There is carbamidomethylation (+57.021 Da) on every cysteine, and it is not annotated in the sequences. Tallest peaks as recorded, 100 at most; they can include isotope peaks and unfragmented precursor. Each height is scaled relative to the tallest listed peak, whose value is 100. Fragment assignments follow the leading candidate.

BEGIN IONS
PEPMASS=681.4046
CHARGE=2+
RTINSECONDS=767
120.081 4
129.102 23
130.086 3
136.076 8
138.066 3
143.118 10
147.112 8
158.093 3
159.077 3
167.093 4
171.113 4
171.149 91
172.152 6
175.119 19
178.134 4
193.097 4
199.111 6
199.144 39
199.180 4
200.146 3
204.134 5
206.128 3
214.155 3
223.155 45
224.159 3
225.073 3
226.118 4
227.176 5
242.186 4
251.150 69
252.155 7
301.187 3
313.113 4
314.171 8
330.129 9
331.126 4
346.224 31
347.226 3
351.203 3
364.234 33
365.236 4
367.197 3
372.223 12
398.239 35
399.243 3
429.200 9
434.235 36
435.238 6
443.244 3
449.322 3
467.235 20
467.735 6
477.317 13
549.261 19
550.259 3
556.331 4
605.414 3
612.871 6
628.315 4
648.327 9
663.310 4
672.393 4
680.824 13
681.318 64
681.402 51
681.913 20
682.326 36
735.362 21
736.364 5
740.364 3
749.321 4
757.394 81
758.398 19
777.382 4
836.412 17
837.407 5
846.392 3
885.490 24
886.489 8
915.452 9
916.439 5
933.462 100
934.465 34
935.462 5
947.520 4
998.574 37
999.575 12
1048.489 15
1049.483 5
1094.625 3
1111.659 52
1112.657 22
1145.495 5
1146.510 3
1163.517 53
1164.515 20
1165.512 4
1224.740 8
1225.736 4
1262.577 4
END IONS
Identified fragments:
175.119 → y1 +R
757.394 → y7
885.490 → y8 +K
443.244 → y8++
998.574 → y9 +L
1111.659 → y10 +I
556.331 → y10++
1224.740 → y11 +L
612.871 → y11++
251.150 → b2 +HL
364.234 → b3 +I
477.317 → b4 +L
605.414 → b5 +K
158.093 → y1-NH3
740.364 → y7-NH3
1094.625 → y10-NH3
346.224 → b3-H2O
223.155 → a2
449.322 → a4
672.393 → prec-H2O++
681.402 → prec++
199.180 → internal LI-CO
227.176 → internal LI
242.186 → internal LK
224.159 → a2 iso1
252.155 → b2 iso1
347.226 → b3-H2O iso1
365.236 → b3 iso1
758.398 → y7 iso1
886.489 → y8 iso1
999.575 → y9 iso1
1112.657 → y10 iso1
1225.736 → y11 iso1
Candidate: HLILKPNGSNLR (confident)
Modifications: none
Formula: C60H104N20O16
Calculated mass: 1360.7939 Da
Precursor error: +0.5 ppm
Bond coverage: 6 of 11
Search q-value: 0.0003
Precursor neutral mass: 1360.795 Da

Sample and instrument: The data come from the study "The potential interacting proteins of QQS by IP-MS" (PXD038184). The sample was prepared from Arabidopsis thaliana. The sample: material: anthers; time: flower stage 12-15; extract: immunoprecipitate. Protease for the digest: trypsin. Acquisition: HCD on LTQ.